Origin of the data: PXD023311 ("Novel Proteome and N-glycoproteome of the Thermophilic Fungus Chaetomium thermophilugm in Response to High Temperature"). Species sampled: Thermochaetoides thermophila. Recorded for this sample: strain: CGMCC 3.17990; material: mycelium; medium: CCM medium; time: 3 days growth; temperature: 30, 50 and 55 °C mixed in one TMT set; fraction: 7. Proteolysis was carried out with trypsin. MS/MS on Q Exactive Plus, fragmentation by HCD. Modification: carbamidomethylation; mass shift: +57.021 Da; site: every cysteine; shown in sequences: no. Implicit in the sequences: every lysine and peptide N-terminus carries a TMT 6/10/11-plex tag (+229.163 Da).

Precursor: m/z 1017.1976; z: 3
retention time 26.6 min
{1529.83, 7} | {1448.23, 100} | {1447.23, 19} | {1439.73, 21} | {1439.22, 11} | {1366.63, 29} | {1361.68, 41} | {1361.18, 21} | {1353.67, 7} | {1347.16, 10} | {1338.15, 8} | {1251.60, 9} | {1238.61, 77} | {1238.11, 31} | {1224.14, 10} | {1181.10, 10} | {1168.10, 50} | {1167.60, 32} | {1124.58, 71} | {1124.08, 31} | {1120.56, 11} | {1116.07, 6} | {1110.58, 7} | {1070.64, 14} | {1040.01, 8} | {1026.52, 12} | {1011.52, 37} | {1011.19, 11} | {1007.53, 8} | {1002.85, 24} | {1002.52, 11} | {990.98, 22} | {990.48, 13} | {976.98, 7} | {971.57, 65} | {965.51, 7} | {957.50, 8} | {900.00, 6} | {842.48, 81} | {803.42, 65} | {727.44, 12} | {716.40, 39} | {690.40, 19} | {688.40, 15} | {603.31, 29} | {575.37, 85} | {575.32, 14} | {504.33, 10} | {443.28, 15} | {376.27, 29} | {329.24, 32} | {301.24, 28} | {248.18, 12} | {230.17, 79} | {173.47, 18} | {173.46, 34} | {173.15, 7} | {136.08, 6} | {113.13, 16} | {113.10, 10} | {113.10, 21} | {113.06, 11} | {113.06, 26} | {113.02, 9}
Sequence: VNCISPGYMDTELNRVPALDAQK
Probability correct: 99%
Close rivals: n/a
Molecular formula: C126[13C]8H219N33[15N]2O41S2 | Error: -2.2 ppm | Bond coverage: 16 of 22 | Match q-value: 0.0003 | Source protein: Uncharacterized protein (CTHT_0044120, G0S908) | Species: Chaetomium thermophilum | Measured neutral mass: 3048.571 Da | Residues the ladder does not order: P6-G7, T11-E12, L13-R15, P17-L19
Fragment annotation:
mz,ion
376.27,y1 +K
504.33,y2 +Q
575.37,y3 +A
690.40,y4 +D
971.57,y7 +PAL
1070.64,y8 +V
727.44,y11^2 +LNR
842.48,y13^2 +TE
900.00,y14^2 +D
965.51,y15^2 +M
1167.60,y19^2
1224.14,y20^2 +I
1361.18,y22^2 +NC
329.24,b1 +V
443.28,b2 +N
603.31,b3 +C
716.40,b4 +I
803.42,b5 +S
957.50,b7 +PG
1120.56,b8 +Y
1251.60,b9 +M
1366.63,b10 +D
990.48,b15^2
1040.01,b16^2 +V
1238.11,b20^2
301.24,a1
575.32,a3
688.40,a4
1011.19,prec-18^3
1011.52,prec-17^3
136.08,Y immonium
230.17,tag ion
990.98,b15^2+i
1168.10,y19^2+i
1238.61,b20^2+i
1361.68,y22^2+i